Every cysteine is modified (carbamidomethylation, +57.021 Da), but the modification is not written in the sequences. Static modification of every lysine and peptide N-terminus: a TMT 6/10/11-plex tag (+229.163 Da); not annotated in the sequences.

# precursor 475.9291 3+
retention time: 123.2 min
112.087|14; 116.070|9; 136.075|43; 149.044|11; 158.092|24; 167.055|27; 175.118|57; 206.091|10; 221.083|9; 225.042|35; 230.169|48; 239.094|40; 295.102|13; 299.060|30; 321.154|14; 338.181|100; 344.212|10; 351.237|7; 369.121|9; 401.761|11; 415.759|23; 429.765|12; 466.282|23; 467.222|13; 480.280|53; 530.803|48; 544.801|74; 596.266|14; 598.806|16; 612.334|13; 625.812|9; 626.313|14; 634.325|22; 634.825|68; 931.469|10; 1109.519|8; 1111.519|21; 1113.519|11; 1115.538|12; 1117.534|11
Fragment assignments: 175.118 [y1], 338.181 [y2], 467.222 [y3], 596.266 [y4], 344.212 [b1], 351.237 [b2++], 415.759 [b3++], 480.280 [b4++], 544.801 [b5++], 158.092 [y1-NH3], 321.154 [y2-NH3], 112.087 [imm(R-NH3)], 136.075 [imm(Y)], 230.169 [whole tag]
Peptide call: NKEEEYR [secure]
Theoretical neutral mass: 1424.7665 Da
Explained intensity: 50%
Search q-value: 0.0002
Taxon: Chlamydomonas reinhardtii
Observed mass: 1424.765 Da

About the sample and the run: Organism(s): Chlamydomonas reinhardtii. Digestion of the proteins employed trypsin. Fragmentation type: HCD.